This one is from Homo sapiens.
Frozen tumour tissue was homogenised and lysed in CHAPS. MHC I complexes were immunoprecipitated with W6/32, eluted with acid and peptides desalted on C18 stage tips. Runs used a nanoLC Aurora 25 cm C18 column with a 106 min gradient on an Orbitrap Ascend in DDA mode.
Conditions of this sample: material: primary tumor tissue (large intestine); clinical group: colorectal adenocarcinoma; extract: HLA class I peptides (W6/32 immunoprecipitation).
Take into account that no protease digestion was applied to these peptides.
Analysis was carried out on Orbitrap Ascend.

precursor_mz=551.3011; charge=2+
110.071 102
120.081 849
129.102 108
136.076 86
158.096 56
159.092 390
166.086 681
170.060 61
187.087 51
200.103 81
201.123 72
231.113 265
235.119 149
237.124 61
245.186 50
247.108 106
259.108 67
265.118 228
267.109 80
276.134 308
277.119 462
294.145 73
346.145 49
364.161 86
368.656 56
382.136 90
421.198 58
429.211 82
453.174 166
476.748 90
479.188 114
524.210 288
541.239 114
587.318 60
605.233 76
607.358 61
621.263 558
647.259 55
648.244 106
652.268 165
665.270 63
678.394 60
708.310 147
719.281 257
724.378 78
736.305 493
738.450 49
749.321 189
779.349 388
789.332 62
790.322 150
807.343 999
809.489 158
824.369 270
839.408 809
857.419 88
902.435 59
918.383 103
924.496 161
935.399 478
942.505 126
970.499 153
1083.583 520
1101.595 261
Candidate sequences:
#1 EYAKIHDLL	99%
Modified residues: none; Error: +0.9 ppm; Share of listed intensity explained: 19%; Bond coverage: 4 of 8; Protein: Zinc finger protein 318 (ZNF318, Q5VUA4); Protein positions: 588-596; Neutral mass: 1100.588 Da; Stretches of unproven order: E1-Y2, K4-D7
Labelled peaks:
110.071 102 immonium H
120.081 849 n/a
129.102 108 n/a
136.076 86 immonium Y
158.096 56 n/a
159.092 390 n/a
166.086 681 n/a
170.060 61 n/a
187.087 51 n/a
200.103 81 n/a
201.123 72 n/a
231.113 265 n/a
235.119 149 n/a
237.124 61 n/a
245.186 50 y2
247.108 106 n/a
259.108 67 n/a
265.118 228 a2
267.109 80 n/a
276.134 308 n/a
277.119 462 n/a
294.145 73 n/a
346.145 49 n/a
364.161 86 n/a
368.656 56 n/a
382.136 90 n/a
421.198 58 n/a
429.211 82 b7 2+
453.174 166 n/a
476.748 90 b8-H2O 2+
479.188 114 n/a
524.210 288 n/a
541.239 114 n/a
587.318 60 b5-H2O
605.233 76 n/a
607.358 61 n/a
621.263 558 n/a
647.259 55 n/a
648.244 106 n/a
652.268 165 n/a
665.270 63 n/a
678.394 60 n/a
708.310 147 n/a
719.281 257 n/a
724.378 78 b6-H2O
736.305 493 n/a
738.450 49 y6
749.321 189 n/a
779.349 388 n/a
789.332 62 n/a
790.322 150 n/a
807.343 999 n/a
809.489 158 y7
824.369 270 n/a
839.408 809 b7-H2O
857.419 88 b7
902.435 59 n/a
918.383 103 n/a
924.496 161 n/a
935.399 478 n/a
942.505 126 a8
970.499 153 b8
1083.583 520 n/a
1101.595 261 prec
Apparently also in the isolation window: WPHEDAAQF [z=2] - y1 166.086, y2 294.145, b3 421.198, b5 665.270, b6 736.305, b7 807.343, b8 935.399